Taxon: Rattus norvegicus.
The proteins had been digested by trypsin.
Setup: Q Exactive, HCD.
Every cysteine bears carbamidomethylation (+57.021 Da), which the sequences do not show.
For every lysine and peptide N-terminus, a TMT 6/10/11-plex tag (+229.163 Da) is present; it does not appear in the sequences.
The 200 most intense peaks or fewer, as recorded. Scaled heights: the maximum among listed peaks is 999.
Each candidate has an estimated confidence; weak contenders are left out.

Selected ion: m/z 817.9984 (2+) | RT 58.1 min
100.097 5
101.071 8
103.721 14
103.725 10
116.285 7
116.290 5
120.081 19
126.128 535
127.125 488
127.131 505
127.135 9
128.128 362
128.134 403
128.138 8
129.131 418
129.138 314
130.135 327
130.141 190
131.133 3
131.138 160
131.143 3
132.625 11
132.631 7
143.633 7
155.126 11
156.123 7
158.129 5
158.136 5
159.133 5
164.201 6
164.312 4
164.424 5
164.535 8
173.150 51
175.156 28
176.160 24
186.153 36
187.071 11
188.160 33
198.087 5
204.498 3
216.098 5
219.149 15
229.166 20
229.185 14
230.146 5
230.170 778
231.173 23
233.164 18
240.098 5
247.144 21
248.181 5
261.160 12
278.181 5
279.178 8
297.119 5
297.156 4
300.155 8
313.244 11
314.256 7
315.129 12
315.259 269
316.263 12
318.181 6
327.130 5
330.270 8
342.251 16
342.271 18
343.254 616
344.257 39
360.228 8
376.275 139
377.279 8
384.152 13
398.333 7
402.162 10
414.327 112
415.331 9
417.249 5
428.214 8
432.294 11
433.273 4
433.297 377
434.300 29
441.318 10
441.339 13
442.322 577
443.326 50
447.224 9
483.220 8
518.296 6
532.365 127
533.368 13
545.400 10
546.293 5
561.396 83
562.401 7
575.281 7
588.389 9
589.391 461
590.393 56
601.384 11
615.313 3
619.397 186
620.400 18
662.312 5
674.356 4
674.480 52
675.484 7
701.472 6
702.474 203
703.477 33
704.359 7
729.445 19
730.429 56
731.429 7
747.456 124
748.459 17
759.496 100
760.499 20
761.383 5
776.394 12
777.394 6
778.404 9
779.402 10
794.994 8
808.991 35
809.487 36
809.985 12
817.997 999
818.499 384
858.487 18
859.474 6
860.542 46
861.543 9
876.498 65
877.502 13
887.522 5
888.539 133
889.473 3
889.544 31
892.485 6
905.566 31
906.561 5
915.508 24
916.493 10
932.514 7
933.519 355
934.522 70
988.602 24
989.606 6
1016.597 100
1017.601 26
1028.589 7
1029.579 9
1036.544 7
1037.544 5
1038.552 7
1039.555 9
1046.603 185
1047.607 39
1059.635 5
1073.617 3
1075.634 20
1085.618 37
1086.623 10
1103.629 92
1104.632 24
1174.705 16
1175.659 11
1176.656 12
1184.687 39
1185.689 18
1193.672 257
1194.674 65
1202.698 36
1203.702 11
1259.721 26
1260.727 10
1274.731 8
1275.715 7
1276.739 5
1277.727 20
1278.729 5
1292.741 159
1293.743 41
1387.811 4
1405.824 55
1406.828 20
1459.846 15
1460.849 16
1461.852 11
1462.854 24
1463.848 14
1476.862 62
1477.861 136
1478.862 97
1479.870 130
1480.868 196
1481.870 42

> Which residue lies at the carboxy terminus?
It is lysine (K).

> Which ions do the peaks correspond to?
101.071: Imm-Q; 120.081: Imm-F; 126.128: reporter ion; 127.125: reporter ion; 127.131: reporter ion; 127.135: reporter ion; 128.128: reporter ion; 128.134: reporter ion; 128.138: reporter ion; 129.131: reporter ion; 129.138: reporter ion; 130.135: reporter ion; 130.141: reporter ion; 131.133: reporter ion; 131.138: reporter ion; 131.143: reporter ion; 187.071: int(GE); 198.087: int(QS-H2O); 216.098: int(QS); 219.149: int(VF-CO); 230.170: whole tag; 231.173: whole tag isotope; 233.164: int(FL-CO); 247.144: int(VF); 261.160: int(FL); 297.119: int(GEQ-H2O); 300.155: int(LGE); 315.129: int(GEQ); 315.259: a1; 316.263: a1 isotope; 318.181: int(FLG); 343.254: b1; 344.257: b1 isotope; 360.228: int(VFL); 376.275: y1; 377.279: y1 isotope; 402.162: int(GEQS); 414.327: a2; 415.331: a2 isotope; 417.249: int(VFLG); 428.214: int(LGEQ); 433.297: y2; 434.300: y2 isotope; 442.322: b2; 443.326: b2 isotope; 447.224: int(FLGE); 532.365: y3; 533.368: y3 isotope; 561.396: a3; 562.401: a3 isotope; 589.391: b3; 590.393: b3 isotope; 601.384: y4-H2O; 619.397: y4; 620.400: y4 isotope; 674.480: a4; 675.484: a4 isotope; 702.474: b4; 703.477: b4 isotope; 729.445: y5-H2O; 730.429: y5-NH3; 731.429: y5-NH3 isotope; 747.456: y5; 748.459: y5 isotope; 759.496: b5; 760.499: b5 isotope; 808.991: prec-H2O++; 809.487: prec-H2O++ isotope; 809.985: prec-H2O++ 2nd isotope; 817.997: prec++; 818.499: prec++ isotope; 858.487: y6-H2O; 859.474: y6-NH3; 860.542: a6; 861.543: a6 isotope; 876.498: y6; 877.502: y6 isotope; 888.539: b6; 889.544: b6 isotope; 915.508: y7-H2O; 916.493: y7-NH3; 933.519: y7; 934.522: y7 isotope; 988.602: a7; 989.606: a7 isotope; 1016.597: b7; 1017.601: b7 isotope; 1028.589: y8-H2O; 1029.579: y8-NH3; 1046.603: y8; 1047.607: y8 isotope; 1075.634: a8; 1085.618: b8-H2O; 1086.623: b8-H2O isotope; 1103.629: b8; 1104.632: b8 isotope; 1174.705: a9; 1175.659: y9-H2O; 1176.656: y9-NH3; 1184.687: b9-H2O; 1185.689: b9-H2O isotope; 1193.672: y9; 1194.674: y9 isotope; 1202.698: b9; 1203.702: b9 isotope; 1259.721: b10; 1260.727: b10 isotope; 1274.731: y10-H2O; 1275.715: y10-NH3; 1292.741: y10; 1293.743: y10 isotope

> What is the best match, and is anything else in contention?
#1 LVFLGEQSVGK, very strong, 99%